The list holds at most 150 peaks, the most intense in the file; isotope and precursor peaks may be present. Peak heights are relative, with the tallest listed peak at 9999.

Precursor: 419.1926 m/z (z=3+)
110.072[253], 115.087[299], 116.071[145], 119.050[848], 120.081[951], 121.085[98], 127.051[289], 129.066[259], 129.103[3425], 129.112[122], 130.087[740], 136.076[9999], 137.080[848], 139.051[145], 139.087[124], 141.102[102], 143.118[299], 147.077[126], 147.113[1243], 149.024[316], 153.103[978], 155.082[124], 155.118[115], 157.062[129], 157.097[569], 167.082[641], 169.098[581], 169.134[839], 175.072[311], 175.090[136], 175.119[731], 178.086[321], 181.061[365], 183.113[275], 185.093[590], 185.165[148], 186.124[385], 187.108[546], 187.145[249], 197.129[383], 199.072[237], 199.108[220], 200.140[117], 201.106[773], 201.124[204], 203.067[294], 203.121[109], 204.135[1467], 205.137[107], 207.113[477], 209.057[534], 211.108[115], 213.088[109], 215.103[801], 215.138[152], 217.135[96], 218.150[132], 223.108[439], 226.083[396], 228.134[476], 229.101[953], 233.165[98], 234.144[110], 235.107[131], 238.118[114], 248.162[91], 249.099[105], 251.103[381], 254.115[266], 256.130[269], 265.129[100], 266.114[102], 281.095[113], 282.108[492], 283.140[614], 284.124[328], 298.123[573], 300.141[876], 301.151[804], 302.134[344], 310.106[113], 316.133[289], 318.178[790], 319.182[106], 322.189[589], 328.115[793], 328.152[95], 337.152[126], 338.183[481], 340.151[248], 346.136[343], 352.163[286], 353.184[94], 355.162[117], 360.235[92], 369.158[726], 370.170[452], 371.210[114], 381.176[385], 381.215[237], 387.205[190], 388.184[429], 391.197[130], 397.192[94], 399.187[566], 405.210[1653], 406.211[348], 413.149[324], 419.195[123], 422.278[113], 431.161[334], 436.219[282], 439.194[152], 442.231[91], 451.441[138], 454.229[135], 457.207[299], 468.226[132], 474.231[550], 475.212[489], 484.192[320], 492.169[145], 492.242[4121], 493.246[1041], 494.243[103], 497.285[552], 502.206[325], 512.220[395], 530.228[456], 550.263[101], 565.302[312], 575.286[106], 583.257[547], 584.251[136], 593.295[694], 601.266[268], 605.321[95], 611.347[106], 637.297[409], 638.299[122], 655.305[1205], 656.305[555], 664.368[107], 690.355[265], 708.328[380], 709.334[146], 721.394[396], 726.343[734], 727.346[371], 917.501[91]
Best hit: VDSPMAYSSNGK
Match confidence: firm, 99%
Alternative assignments: none in contention
Calculated monoisotopic mass: 1254.5551 Da; Precursor error: +0.7 ppm; Intensity explained: 63%; Source protein: Occludin (OCLN, Q16625); Observed mass: 1254.556 Da; Order taken from the database: V1-D2
Ions assigned: y(1) (147.11), y(2) (204.14), y(3) (318.18), y(4) (405.21), y(5) (492.24), y(6) (655.31), y(6)^2+ (328.15), y(7) (726.34), b(2) (215.10), b(3) (302.13), b(4) (399.19), b(5) (530.23), b(6) (601.27), y(1)-18 (129.10), y(1)-17 (130.09), y(2)-18 (186.12), y(3)-17 (301.15), y(4)-17 (388.18), y(5)-18 (474.23), y(5)-17 (475.21), y(6)-18 (637.30), y(7)-18 (708.33), y(7)-17^2+ (355.16), b(3)-18 (284.12), b(4)-18 (381.18), b(5)-18 (512.22), b(6)-18 (583.26), a(2) (187.11), precursor^3+ (419.20), internal SS-28 (147.08), internal SS-18 (157.06), internal SP-28 (157.10), internal SP-18 (167.08), internal SS (175.07), internal SP (185.09), internal PM-28 (201.11), internal DS (203.07), internal AY-28 (207.11), internal YS-28 (223.11), internal PM (229.10), internal AY (235.11), internal YS (251.10), internal SPM-18 (298.12), internal SPM (316.13), internal SSNG (346.14), internal DSPM (431.16), Y immonium (136.08), Y immonium 13C (137.08), y(2) 13C (205.14), y(3) 13C (319.18), y(4) 13C (406.21), y(5) 13C (493.25), y(6)-18 13C (638.30), y(6) 13C (656.31), y(7)-18 13C (709.33), y(7) 13C (727.35)

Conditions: The sample is from Homo sapiens. The protein sample was treated with trypsin for digestion. Fragment ions were generated by HCD.